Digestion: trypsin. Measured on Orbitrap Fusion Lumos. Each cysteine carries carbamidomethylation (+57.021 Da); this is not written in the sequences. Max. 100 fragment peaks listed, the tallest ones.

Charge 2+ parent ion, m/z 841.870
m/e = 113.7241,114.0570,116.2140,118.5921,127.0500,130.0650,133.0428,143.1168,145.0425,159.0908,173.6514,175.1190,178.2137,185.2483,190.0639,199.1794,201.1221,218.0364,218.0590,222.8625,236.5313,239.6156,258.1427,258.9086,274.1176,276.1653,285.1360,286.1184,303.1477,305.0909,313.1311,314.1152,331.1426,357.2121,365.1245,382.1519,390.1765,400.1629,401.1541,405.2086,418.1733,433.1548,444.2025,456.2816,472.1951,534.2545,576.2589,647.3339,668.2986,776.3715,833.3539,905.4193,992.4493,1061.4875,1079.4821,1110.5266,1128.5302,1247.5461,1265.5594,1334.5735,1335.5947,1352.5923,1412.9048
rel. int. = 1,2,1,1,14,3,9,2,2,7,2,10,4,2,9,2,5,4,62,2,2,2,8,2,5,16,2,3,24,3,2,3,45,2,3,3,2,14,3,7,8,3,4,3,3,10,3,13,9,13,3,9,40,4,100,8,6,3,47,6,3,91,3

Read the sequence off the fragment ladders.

Charge 2+ and m/z 841.870 put the neutral mass of the precursor at 1681.725 Da.

y series, read from the C-terminus, beginning at water plus a proton (19.018):
y1 175.1190: +156.1012 = R
y2 276.1653: +101.0463 = T
y3 405.2086: +129.0433 = E
y4 534.2545: +129.0459 = E
y5 647.3339: +113.0794 = L/I
y6 776.3715: +129.0376 = E
y7 905.4193: +129.0478 = E
y8 992.4493: +87.0300 = S
y9 1079.4821: +87.0328 = S
y10 1265.5594: +186.0773 = W
y11 1352.5923: +87.0329 = S
Going from the last y ion to the whole peptide (MH+): 330.14 = a gap, not read here

b ladder, read from the N-terminal end, beginning with a proton (1.007):
b2 218.0590: +217.0517 = tentatively C(+57.02) + G, order unknown
b3 331.1426: +113.0836 = L/I
b4 418.1733: +87.0307 = S

These steps get as far as [217.0517 Da]LSWSSEELEETR, leaving the gaps open. Any L could be I.

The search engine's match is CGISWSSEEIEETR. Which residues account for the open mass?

C[Carbamidomethyl]G weighs 217.052, for the gap of 217.0517.
The peptide's calculated mass is 1681.725 Da.

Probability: 99%
Assignments: 1079.48 y9; 1352.59 y11; 218.06 b2; 1265.56 y10; 331.14 b3; 992.45 y8; 303.15 a3; 276.17 y2; 400.16 b4-H2O; 776.37 y6; 647.33 y5; 534.25 y4; 175.12 y1; 133.04 a1; 190.06 a2; 905.42 y7; 258.14 internal-GIS; 418.17 b4; 159.09 imm W; 405.21 y3; 1334.57 y11-H2O; 274.12 internal-SW; 201.12 internal-IS; 833.35 parent-NH3 2+; 433.15 internal-SSEE; 1247.55 y10-H2O; 390.18 a4; 313.13 b3-H2O